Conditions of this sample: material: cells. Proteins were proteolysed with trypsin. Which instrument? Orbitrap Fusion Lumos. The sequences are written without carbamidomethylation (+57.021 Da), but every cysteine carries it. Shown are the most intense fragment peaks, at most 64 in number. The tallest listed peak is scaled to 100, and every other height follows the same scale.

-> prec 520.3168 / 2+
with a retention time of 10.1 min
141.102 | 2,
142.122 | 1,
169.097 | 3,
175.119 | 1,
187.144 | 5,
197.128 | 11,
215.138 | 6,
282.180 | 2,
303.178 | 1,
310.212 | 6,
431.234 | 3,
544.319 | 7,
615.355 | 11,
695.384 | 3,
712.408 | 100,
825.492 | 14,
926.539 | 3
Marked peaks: 141.102 internal PA-CO | 169.097 internal PA | 175.119 y1 | 187.144 a2 | 197.128 b2-H2O | 215.138 b2 | 282.180 internal LPA | 303.178 y2 | 310.212 b3-H2O | 431.234 y3 | 544.319 y4 | 615.355 y5 | 695.384 y6-NH3 | 712.408 y6 | 825.492 y7 | 926.539 y8
Leading candidate: LTLPALQQR
Confidence: firm, 99%
Calculated monoisotopic mass: 1038.6186 Da
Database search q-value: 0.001
Residues whose order the peaks leave open: none